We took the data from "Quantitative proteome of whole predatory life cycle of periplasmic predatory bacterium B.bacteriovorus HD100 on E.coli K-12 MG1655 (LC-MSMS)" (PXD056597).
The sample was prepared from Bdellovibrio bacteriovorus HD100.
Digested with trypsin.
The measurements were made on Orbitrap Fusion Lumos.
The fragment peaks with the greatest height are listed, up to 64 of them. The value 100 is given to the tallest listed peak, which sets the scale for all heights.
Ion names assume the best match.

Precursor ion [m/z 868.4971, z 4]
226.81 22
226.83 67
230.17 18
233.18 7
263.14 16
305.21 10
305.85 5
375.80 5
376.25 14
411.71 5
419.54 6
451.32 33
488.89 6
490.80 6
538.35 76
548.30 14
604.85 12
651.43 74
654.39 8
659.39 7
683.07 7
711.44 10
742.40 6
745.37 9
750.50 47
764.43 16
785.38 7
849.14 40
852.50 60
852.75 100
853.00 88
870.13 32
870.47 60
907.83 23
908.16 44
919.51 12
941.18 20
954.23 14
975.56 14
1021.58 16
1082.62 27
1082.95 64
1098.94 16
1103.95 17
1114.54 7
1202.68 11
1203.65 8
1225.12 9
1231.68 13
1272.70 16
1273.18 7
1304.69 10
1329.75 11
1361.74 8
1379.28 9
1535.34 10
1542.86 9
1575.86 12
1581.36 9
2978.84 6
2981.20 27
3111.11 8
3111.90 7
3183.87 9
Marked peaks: 305.21 is intact tag; 376.25 is b1; 451.32 is y1; 490.80 is b4^2+; 538.35 is y2; 548.30 is b3; 604.85 is b6^2+; 651.43 is y3; 654.39 is b7^2+; 683.07 is b13^3+; 750.50 is y4; 852.50 is parent-CH4SO^4+; 852.75 is parent-CH4SO^4+ M+1; 853.00 is parent-CH4SO^4+ M+2; 870.13 is b18^3+; 870.47 is b18^3+ M+1; 907.83 is b19^3+; 908.16 is b19^3+ M+1; 1082.62 is y16^2+; 1202.68 is b16^2+; 1304.69 is b18^2+
Interpretation: [+304.2071]-AGDK[+304.2071]VEVLIDRIENENGM[+15.9949]IVLSK[+304.2071] - high
Mods: a TMTpro tag on the N-terminus, a TMTpro tag on K4, oxidation on M18 and a TMTpro tag on K23 | Precursor mass error: -1.2 ppm | Intensity explained: 55% | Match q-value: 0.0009 | Source protein: Small ribosomal subunit protein bS1 (rpsA, Q6MP05) | Species: Bdellovibrio bacteriovorus